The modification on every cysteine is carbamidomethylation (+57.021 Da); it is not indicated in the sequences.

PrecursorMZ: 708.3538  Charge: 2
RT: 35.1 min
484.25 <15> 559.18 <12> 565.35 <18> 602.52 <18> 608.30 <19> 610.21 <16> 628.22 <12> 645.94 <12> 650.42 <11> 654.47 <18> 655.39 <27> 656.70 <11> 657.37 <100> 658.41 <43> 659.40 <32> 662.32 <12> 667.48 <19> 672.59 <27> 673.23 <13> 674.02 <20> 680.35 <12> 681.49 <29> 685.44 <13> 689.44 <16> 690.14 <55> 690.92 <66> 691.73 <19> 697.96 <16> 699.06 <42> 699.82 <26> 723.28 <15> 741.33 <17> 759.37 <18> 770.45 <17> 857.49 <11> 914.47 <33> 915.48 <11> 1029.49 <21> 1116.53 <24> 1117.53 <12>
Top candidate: EAVSDGSLPEGGVAK
Probability correct: 99%
Formula: C59H98N16O24 | Theoretical neutral mass: 1414.6940 Da | Measured neutral mass: 1414.693 Da | Order taken from the database: E1-A2, P9-K15
Peaks accounted for: {"657.37": "y7", "770.45": "y8", "857.49": "y9", "914.47": "y10", "1029.49": "y11", "1116.53": "y12", "608.30": "y13^2", "559.18": "b6", "759.37": "b8", "484.25": "b5-H2O", "628.22": "b7-H2O", "741.33": "b8-H2O", "699.06": "p-H2O^2", "658.41": "y7+i", "915.48": "y10+i", "1117.53": "y12+i"}

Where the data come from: The protein sample was treated with trypsin for digestion. Fragmentation mode: CID. Fragment tolerance: 0.5 m/z.